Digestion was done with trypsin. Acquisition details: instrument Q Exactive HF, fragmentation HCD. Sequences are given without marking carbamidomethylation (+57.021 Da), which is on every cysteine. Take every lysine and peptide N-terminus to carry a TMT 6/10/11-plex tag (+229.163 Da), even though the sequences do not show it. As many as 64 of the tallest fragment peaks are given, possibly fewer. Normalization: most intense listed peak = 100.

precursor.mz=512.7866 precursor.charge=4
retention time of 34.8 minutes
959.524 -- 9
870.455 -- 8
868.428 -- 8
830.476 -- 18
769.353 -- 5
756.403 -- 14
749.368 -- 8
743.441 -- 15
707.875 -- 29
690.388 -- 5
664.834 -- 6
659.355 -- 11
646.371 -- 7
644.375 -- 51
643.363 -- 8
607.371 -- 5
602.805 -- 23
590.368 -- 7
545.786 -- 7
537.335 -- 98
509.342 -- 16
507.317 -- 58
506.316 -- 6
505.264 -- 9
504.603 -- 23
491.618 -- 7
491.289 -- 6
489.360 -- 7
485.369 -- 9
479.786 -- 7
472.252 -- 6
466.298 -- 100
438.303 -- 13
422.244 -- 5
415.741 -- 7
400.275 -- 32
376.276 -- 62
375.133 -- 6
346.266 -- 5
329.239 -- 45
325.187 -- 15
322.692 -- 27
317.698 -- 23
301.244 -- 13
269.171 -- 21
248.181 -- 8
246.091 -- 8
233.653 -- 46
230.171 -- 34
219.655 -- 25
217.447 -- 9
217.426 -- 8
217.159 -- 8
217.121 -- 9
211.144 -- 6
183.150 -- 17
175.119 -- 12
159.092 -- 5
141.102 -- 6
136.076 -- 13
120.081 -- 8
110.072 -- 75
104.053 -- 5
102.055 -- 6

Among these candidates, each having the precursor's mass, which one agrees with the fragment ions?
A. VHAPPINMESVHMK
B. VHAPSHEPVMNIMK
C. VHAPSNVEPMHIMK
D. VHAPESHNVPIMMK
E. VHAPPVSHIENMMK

A; VHAPPINMESVHMK. Count of matched b and y ions: 21 for A, 12 for B, 12 for C, 13 for D and 13 for E.

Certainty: high
Fragment ions:
ion	m/z
immonium E	102.055
immonium M	104.053
immonium H	110.072
int(PI-CO)	183.150
int(PI)	211.144
whole tag	230.171
b2++	233.653
int(NM)	246.091
b3++	269.171
a1+	301.244
b4++	317.698
y3++	322.692
int(PIN)	325.187
b1+	329.239
int(NME)	375.133
y1+	376.276
y5++	415.741
a2+	438.303
b2+	466.298
y10+++	472.252
b7++	479.786
y11+++	504.603
y2+	507.317
a3+	509.342
b3+	537.335
y7++	545.786
y8++	602.805
y3+	644.375
y10++	707.875
y4+	743.441
y11++	756.403
y5+	830.476
y6+	959.524